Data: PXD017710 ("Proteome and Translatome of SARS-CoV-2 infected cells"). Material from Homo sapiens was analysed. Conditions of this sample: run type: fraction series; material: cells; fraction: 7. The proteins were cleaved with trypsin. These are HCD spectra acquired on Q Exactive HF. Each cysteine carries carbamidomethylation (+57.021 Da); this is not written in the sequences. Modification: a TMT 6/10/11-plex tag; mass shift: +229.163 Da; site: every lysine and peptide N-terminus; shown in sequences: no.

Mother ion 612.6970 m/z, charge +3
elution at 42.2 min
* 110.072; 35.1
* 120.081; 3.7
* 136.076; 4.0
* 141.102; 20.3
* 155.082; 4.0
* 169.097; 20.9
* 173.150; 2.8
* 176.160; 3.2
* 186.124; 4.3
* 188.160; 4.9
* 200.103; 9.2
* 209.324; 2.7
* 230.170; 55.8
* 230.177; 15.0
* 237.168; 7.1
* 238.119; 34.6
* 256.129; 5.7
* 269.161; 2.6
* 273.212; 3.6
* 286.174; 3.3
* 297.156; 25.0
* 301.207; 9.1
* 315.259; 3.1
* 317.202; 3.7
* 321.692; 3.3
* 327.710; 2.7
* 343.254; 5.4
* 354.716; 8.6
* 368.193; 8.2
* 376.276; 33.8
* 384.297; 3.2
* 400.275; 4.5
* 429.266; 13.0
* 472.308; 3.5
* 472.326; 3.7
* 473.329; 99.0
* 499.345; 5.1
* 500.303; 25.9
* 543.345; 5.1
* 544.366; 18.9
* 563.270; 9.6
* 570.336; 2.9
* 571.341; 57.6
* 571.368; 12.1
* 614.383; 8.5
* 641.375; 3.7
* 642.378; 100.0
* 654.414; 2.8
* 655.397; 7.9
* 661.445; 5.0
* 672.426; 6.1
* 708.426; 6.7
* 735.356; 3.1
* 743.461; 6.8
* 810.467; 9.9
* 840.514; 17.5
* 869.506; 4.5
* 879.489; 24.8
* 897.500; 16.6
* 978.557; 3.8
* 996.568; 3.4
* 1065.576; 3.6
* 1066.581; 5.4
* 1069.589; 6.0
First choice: AQAAAPASVPAQAPK
Reliability: 99%
Modifications: only the fixed ones | Cleavages seen: 13 of 14 | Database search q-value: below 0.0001 | Protein: Large ribosomal subunit protein eL29 (RPL29, P47914) | Position in protein: 135-149 | Organism: Homo sapiens | Neutral mass: 1835.069 Da | Order taken from the database: P6-A7
Marked peaks:
ion	m/z
y1	376.276
y2	473.329
y2 2+	237.168
y3	544.366
y4	672.426
y5	743.461
y6	840.514
b1	301.207
b2	429.266
b3	500.303
b4	571.341
b5	642.378
b7	810.467
b8	897.500
b9	996.568
y4-H2O	654.414
y4-NH3	655.397
b8-H2O	879.489
b9-H2O	978.557
a1	273.212
a3	472.308
a4	543.345
a5	614.383
a8	869.506
internal AP-CO	141.102
internal AP	169.097
internal QA	200.103
internal PAS-H2O	238.119
internal PAS	256.129
internal PAQ	297.156
internal PAQA	368.193
tag ion	230.170